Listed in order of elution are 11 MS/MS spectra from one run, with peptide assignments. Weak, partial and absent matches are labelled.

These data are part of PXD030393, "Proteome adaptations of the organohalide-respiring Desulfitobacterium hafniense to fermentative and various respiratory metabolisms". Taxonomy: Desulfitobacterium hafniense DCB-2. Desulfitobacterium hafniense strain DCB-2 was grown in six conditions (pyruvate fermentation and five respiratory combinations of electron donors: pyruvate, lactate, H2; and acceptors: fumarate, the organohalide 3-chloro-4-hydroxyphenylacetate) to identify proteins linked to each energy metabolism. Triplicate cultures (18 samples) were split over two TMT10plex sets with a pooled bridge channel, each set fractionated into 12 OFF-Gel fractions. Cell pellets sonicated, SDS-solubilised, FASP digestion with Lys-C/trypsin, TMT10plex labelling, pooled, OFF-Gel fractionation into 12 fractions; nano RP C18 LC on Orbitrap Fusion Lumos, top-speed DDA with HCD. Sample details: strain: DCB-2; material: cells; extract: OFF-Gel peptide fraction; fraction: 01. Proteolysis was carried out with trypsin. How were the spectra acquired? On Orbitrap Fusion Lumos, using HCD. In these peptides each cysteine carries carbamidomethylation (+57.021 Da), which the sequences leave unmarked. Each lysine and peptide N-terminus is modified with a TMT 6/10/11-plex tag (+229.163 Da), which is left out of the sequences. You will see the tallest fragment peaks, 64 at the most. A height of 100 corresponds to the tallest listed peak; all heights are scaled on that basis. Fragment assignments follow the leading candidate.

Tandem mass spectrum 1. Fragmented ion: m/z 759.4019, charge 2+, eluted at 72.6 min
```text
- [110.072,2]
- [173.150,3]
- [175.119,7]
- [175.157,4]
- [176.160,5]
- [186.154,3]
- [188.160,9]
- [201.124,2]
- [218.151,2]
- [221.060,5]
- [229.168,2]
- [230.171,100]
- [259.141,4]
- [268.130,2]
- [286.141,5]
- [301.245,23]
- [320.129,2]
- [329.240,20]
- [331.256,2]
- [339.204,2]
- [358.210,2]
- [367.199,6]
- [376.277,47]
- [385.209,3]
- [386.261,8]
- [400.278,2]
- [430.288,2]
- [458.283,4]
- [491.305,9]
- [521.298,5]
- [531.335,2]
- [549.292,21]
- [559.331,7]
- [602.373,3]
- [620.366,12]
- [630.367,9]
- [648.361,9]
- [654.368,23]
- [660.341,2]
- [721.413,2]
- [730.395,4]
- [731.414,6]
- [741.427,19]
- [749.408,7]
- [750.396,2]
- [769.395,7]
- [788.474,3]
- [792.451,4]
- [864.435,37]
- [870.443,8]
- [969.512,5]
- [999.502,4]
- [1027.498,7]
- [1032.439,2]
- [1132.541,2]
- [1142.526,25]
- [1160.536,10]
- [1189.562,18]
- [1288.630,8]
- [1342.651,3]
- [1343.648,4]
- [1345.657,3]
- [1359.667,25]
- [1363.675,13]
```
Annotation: 376.277 [y1 +K], 491.305 [y2 +D], 654.368 [y3 +Y], 769.395 [y4 +D], 870.443 [y5 +T], 969.512 [y6 +V], 1132.541 [y7 +M[+31.9898]], 1189.562 [y8 +G], 329.240 [b1 +V], 386.261 [b2 +G], 549.292 [b3 +M[+31.9898]], 648.361 [b4 +V], 749.408 [b5 +T], 864.435 [b6 +D], 1027.498 [b7 +Y], 1142.526 [b8 +D], 301.245 [a1], 521.298 [a3], 620.366 [a4], 721.413 [a5], 999.502 [a7], 750.396 [parent-18(2+)], 201.124 [internal-VT], 221.060 [internal-GM[+31.9898]], 320.129 [internal-GM[+31.9898]V], 230.171 [cleaved tag]
Shortlist:
- VGM[+31.9898]VTDYDK | probable
Calculated mass: 1516.7849 Da
Backbone bonds with an ion: 8 of 8
Precursor neutral mass: 1516.789 Da

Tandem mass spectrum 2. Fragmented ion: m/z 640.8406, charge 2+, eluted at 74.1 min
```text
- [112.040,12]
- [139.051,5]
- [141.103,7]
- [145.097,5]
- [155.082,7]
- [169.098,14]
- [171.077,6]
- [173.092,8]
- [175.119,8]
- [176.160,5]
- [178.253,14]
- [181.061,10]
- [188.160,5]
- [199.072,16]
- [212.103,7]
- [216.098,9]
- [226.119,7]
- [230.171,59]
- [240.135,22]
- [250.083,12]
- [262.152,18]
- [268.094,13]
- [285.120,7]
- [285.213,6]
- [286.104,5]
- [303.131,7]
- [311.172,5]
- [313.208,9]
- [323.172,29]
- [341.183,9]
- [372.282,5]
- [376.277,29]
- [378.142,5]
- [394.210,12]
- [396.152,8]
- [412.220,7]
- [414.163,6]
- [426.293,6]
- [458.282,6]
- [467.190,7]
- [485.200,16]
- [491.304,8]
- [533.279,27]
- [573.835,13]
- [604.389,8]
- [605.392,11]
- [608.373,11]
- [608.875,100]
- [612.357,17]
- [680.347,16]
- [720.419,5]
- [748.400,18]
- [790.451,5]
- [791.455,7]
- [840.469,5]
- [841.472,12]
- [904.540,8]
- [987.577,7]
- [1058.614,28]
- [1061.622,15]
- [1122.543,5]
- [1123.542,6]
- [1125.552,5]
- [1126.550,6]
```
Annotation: 175.119 [y1 +R], 262.152 [y2 +S], 748.400 [y6], 533.279 [b3 +TSD], 680.347 [b4 +F], 230.171 [cleaved tag]
Shortlist:
- TSDFPLESR | possible
Precursor neutral mass: 1279.667 Da

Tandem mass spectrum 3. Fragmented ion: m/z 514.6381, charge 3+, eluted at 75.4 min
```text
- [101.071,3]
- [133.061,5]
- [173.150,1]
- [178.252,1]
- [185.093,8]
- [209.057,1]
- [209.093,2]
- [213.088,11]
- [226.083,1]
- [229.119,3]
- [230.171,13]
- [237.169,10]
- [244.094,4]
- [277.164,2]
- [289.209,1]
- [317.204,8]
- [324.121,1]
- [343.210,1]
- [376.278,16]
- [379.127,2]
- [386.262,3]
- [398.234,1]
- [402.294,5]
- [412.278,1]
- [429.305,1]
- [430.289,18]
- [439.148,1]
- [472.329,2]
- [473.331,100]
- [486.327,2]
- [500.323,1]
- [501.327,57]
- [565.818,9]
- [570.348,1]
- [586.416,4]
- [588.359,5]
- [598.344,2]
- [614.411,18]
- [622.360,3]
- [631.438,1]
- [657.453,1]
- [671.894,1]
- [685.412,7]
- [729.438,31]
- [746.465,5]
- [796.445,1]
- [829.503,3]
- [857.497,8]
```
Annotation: 376.278 [y1 +K], 473.331 [y2 +P], 237.169 [y2(2+)], 588.359 [y3 +D], 685.412 [y4 +P], 343.210 [y4(2+)], 317.204 [b1 +S], 430.289 [b2 +I], 501.327 [b3 +A], 614.411 [b4 +I], 729.438 [b5 +N[+0.9840]], 857.497 [b6 +Q], 570.348 [y3-18], 796.445 [y5-17], 398.234 [y5-18(2+)], 412.278 [b2-18], 289.209 [a1], 402.294 [a2], 586.416 [a4], 829.503 [a6], 185.093 [internal-PD-28], 213.088 [internal-PD], 229.119 [internal-IN[+0.9840]], 244.094 [internal-N[+0.9840]Q], 101.071 [immonium Q], 230.171 [cleaved tag]
Shortlist:
- SIAIN[+0.9840]QPDPK | confident
Calculated mass: 1540.8867 Da
Backbone bonds with an ion: 9 of 9
Precursor neutral mass: 1540.892 Da

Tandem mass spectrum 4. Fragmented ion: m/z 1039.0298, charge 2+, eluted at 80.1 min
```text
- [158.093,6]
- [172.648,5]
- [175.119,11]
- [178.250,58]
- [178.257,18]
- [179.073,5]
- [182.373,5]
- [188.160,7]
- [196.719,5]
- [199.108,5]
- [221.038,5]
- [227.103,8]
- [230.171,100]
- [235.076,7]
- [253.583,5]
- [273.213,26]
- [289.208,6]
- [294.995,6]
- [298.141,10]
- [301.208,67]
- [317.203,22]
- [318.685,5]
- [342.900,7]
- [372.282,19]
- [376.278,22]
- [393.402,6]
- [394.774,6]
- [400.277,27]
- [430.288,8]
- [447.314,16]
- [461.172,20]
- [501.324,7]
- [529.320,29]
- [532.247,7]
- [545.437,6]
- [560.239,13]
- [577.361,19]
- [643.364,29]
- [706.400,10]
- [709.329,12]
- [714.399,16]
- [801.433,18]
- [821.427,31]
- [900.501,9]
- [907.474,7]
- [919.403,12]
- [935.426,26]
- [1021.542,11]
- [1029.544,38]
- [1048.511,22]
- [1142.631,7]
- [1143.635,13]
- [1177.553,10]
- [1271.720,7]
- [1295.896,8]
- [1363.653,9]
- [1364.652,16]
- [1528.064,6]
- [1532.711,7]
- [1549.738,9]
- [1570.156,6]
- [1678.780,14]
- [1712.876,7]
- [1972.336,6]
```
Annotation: 175.119 [y1 +R], 709.329 [y6], 935.426 [y8 +PE], 1048.511 [y9 +I], 1177.553 [y10 +E], 1363.653 [y12 +SV], 301.208 [b1 +A], 400.277 [b2 +V], 529.320 [b3 +E], 643.364 [b4 +N], 714.399 [b5 +A], 801.433 [b6 +S], 900.501 [b7 +V], 1029.544 [b8 +E], 1142.631 [b9 +I], 158.093 [y1-17], 273.213 [a1], 372.282 [a2], 501.324 [a3], 298.141 [internal-PEA], 461.172 [internal-PEAM[+31.9898]], 560.239 [internal-PEAM[+31.9898]V], 230.171 [cleaved tag]
Shortlist:
- AVENASVEIPEAM[+31.9898]VNSR | probable
Calculated mass: 2076.0360 Da
Backbone bonds with an ion: 11 of 16
Precursor neutral mass: 2076.045 Da

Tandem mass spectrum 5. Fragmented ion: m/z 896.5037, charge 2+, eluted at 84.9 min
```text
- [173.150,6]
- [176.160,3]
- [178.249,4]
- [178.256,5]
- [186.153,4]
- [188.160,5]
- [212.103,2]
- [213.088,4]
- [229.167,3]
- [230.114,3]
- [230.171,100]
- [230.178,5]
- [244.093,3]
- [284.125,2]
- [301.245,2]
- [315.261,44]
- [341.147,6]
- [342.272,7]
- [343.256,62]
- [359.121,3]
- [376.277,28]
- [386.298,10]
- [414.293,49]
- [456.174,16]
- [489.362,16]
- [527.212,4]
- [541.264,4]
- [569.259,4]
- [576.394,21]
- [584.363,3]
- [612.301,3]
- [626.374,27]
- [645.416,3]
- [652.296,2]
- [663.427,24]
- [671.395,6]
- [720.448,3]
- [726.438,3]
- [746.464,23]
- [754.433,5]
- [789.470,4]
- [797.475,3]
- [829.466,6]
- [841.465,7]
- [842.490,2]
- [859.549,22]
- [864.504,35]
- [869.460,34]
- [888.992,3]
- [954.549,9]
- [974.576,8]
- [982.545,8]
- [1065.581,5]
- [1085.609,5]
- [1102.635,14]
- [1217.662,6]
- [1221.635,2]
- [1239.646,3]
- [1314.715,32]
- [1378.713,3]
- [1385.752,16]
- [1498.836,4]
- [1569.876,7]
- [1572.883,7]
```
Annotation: 376.277 [y1 +K], 489.362 [y2 +L], 576.394 [y3 +S], 663.427 [y4 +S], 1378.713 [y10], 343.256 [b1 +I], 414.293 [b2 +A], 626.374 [b4 +PD], 754.433 [b5 +Q], 869.460 [b6 +D], 982.545 [b7 +L], 645.416 [y4-18], 746.464 [y5-64], 859.549 [y6-64], 974.576 [y7-64], 1102.635 [y8-64], 1217.662 [y9-64], 1314.715 [y10-64], 1385.752 [y11-64], 1065.581 [b8-64], 1239.646 [b10-64], 315.261 [a1], 386.298 [a2], 726.438 [a5], 841.465 [a6], 954.549 [a7], 864.504 [parent-64(2+)], 213.088 [internal-PD], 244.093 [internal-DQ], 284.125 [internal-APD], 341.147 [internal-PDQ], 359.121 [internal-DQD], 456.174 [internal-PDQD], 569.259 [internal-PDQDL], 230.171 [cleaved tag]
Shortlist:
- IAPDQDLM[+15.9949]SSLK | confident
Calculated mass: 1790.9854 Da
Backbone bonds with an ion: 10 of 11
Precursor neutral mass: 1790.993 Da

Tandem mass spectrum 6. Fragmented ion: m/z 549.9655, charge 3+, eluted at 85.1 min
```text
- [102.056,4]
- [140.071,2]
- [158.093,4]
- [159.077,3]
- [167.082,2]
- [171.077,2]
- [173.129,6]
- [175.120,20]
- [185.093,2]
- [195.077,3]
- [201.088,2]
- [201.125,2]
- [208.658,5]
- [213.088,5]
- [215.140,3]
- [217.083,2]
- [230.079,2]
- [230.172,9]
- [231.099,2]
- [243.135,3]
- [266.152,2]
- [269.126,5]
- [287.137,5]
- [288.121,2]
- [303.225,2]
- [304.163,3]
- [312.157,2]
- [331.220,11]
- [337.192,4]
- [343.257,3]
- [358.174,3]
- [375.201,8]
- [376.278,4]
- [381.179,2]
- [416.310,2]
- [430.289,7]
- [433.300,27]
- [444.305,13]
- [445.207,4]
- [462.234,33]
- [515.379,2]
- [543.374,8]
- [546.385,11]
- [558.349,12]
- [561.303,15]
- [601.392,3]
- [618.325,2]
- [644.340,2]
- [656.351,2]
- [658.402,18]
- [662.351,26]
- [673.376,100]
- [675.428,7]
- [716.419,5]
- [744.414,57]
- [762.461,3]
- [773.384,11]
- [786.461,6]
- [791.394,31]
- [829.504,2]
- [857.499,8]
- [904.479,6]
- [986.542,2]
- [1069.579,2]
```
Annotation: 175.120 [y1 +R], 304.163 [y2 +E], 375.201 [y3 +A], 462.234 [y4 +S], 561.303 [y5 +V], 662.351 [y6 +T], 791.394 [y7 +E], 904.479 [y8 +I], 331.220 [b1 +T], 444.305 [b2 +I], 558.349 [b3 +N], 673.376 [b4 +N[+0.9840]], 744.414 [b5 +A], 857.499 [b6 +I], 986.542 [b7 +E], 158.093 [y1-17], 287.137 [y2-17], 358.174 [y3-17], 445.207 [y4-17], 644.340 [y6-18], 773.384 [y7-18], 656.351 [b4-17], 1069.579 [b8-18], 303.225 [a1], 416.310 [a2], 716.419 [a5], 829.504 [a6], 159.077 [internal-SA], 173.129 [internal-TV-28], 201.088 [internal-AE], 201.125 [internal-TV], 213.088 [internal-ET-18], 215.140 [internal-IE-28], 230.079 [internal-NN[+0.9840]], 231.099 [internal-ET], 243.135 [internal-IE], 288.121 [internal-SAE], 102.056 [immonium E], 230.172 [cleaved tag]
Shortlist:
- TINN[+0.9840]AIETVSAER | confident
Calculated mass: 1646.8678 Da
Backbone bonds with an ion: 12 of 12
Precursor neutral mass: 1646.875 Da

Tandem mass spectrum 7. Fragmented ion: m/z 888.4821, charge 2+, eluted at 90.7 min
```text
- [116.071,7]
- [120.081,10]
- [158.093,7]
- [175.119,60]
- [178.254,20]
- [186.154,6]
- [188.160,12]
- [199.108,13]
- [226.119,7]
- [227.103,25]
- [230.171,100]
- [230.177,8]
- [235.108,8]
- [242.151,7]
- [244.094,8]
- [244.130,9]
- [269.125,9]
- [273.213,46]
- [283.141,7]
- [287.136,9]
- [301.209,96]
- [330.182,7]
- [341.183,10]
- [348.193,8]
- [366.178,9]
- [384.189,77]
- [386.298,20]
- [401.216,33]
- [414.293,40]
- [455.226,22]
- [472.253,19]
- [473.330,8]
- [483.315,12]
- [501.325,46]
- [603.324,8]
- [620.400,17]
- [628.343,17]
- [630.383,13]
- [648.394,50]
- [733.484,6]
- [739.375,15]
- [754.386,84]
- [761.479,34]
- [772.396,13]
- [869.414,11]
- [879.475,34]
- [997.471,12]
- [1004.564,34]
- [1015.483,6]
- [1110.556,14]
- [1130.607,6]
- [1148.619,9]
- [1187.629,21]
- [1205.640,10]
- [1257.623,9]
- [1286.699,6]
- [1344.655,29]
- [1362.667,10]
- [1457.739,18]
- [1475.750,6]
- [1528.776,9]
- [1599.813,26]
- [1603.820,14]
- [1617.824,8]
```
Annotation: none made
Shortlist: unassigned
Precursor neutral mass: 1774.950 Da

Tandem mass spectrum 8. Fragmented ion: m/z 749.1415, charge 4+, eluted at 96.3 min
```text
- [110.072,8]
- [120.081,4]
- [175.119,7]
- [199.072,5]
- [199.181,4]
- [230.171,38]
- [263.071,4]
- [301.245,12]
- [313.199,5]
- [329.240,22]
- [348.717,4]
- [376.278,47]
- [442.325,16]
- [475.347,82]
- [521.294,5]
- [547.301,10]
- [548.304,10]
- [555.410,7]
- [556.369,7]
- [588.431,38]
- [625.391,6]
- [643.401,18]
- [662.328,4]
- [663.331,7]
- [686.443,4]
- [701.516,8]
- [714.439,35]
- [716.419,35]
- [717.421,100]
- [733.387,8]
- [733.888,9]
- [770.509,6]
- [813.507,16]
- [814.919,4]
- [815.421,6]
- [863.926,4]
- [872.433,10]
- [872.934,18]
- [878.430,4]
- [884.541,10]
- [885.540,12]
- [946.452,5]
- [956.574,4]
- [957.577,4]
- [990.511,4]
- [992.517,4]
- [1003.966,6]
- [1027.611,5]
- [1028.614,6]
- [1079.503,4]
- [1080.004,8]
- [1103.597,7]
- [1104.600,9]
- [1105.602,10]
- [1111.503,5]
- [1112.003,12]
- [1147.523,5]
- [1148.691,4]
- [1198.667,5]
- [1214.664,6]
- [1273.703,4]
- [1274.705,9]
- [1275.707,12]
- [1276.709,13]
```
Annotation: 376.278 [y1 +K], 475.347 [y2 +V], 588.431 [y3 +I], 701.516 [y4 +L], 329.240 [b1 +V], 442.325 [b2 +L], 556.369 [b3 +N], 643.401 [b4 +S], 714.439 [b5 +A], 813.507 [b6 +V], 884.541 [b7 +A], 1198.667 [b10 +NAE], 733.387 [b12(2+) +H[+15.9949]N], 814.919 [b13(2+) +Y], 872.433 [b14(2+) +D], 1111.503 [b18(2+)], 625.391 [b4-18], 863.926 [b14-17(2+)], 301.245 [a1], 686.443 [a5], 263.071 [internal-DM[+15.9949]], 110.072 [immonium H], 230.171 [cleaved tag], 733.888 [b12(2+) 13C], 815.421 [b13(2+) 13C], 872.934 [b14(2+) 13C], 1112.003 [b18(2+) 13C]
Shortlist:
- VLNSAVANAEH[+15.9949]NYDM[+15.9949]DTDALIVK | likely
Precursor neutral mass: 2992.537 Da

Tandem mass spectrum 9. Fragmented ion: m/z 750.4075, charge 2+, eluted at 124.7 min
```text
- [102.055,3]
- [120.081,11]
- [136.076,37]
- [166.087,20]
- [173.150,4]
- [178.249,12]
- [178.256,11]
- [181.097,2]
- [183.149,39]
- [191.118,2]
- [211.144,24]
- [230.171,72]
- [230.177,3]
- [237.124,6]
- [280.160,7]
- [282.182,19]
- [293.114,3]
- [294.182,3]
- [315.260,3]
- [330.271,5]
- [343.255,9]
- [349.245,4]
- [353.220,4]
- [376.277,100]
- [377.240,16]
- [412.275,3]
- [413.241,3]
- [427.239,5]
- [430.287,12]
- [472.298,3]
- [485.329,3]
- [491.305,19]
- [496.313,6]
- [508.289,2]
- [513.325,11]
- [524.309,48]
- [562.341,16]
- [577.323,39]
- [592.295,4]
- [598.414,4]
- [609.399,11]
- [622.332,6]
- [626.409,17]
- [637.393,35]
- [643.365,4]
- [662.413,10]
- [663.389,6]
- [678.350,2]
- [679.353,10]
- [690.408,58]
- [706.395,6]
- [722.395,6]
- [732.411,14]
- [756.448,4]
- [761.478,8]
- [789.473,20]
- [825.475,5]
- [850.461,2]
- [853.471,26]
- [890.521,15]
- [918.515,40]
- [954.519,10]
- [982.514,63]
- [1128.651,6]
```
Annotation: 166.087 [y1 +F], 237.124 [y2 +A], 343.255 [b1 +L], 430.287 [b2 +S], 577.323 [b3 +M[+15.9949]], 690.408 [b4 +L], 853.471 [b5 +Y], 982.514 [b6 +E], 412.275 [b2-18], 513.325 [b3-64], 626.409 [b4-64], 789.473 [b5-64], 918.515 [b6-64], 1128.651 [b8-64], 315.260 [a1], 662.413 [a4], 825.475 [a5], 954.519 [a6], 282.182 [internal-PLA], 353.220 [internal-PLAA], 102.055 [immonium E], 120.081 [immonium F], 136.076 [immonium Y], 230.171 [cleaved tag]
Shortlist:
- LSM[+15.9949]LYEPLAAF | confident
Calculated mass: 1498.7944 Da
Backbone bonds with an ion: 8 of 10
Precursor neutral mass: 1498.800 Da

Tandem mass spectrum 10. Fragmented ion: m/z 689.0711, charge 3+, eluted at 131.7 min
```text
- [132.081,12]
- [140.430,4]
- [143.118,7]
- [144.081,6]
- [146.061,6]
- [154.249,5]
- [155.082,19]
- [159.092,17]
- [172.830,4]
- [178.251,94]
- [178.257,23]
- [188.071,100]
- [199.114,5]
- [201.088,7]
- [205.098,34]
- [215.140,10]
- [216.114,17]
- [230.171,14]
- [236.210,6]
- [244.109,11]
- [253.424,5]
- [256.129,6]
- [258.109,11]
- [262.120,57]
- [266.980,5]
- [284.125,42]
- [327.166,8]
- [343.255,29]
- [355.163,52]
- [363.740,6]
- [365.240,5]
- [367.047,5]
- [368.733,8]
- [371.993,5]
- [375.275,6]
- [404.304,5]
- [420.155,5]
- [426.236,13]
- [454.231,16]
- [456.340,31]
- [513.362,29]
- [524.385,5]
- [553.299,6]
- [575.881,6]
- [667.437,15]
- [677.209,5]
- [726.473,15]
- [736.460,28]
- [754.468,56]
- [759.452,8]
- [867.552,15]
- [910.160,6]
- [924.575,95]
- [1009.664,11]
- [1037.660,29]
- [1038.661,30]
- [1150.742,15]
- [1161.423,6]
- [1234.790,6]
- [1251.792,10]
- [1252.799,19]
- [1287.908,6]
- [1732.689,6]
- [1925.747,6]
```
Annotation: 205.098 [y1 +W], 262.120 [y2 +G], 343.255 [b1 +L], 456.340 [b2 +I], 513.362 [b3 +G], 667.437 [b5 +PG], 754.468 [b6 +S], 867.552 [b7 +I], 924.575 [b8 +G], 1037.660 [b9 +I], 1150.742 [b10 +L], 1251.792 [b11 +T], 244.109 [y2-18], 736.460 [b6-18], 726.473 [a6], 1009.664 [a9], 256.129 [internal-TPG], 258.109 [internal-GEA], 284.125 [internal-PGE], 355.163 [internal-PGEA], 454.231 [internal-PGEAV], 553.299 [internal-PGEAVV], 159.092 [immonium W], 230.171 [cleaved tag], 1038.661 [b9 13C]
Shortlist:
- LIGPGSIGILTPGEAVVGW | confident
Calculated mass: 2064.1822 Da
Backbone bonds with an ion: 12 of 18
Precursor neutral mass: 2064.191 Da

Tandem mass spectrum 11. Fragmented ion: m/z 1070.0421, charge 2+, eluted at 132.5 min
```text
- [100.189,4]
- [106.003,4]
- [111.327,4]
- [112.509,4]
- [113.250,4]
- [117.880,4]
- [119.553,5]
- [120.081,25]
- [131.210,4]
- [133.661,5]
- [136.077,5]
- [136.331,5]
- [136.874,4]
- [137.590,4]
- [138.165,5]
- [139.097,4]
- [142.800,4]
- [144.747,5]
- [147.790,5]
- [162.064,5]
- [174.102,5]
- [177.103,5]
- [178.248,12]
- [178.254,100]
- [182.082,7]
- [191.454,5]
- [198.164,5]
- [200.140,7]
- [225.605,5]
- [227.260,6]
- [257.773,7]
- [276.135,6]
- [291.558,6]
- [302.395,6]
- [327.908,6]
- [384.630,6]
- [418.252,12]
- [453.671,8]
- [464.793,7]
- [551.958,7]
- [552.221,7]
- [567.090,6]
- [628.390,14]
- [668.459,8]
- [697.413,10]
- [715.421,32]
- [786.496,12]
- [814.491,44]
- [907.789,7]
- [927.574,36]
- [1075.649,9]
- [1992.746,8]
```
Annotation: 182.082 [y1 +Y], 418.252 [b2 +ST], 628.390 [b4 +PL], 715.421 [b5 +S], 814.491 [b6 +V], 927.574 [b7 +L], 697.413 [b5-18], 786.496 [a6], 120.081 [immonium F], 136.077 [immonium Y]
Shortlist:
- STPLSVLFCEYGFQVY | probable
Calculated mass: 2138.0597 Da
Backbone bonds with an ion: 6 of 15
Precursor neutral mass: 2138.070 Da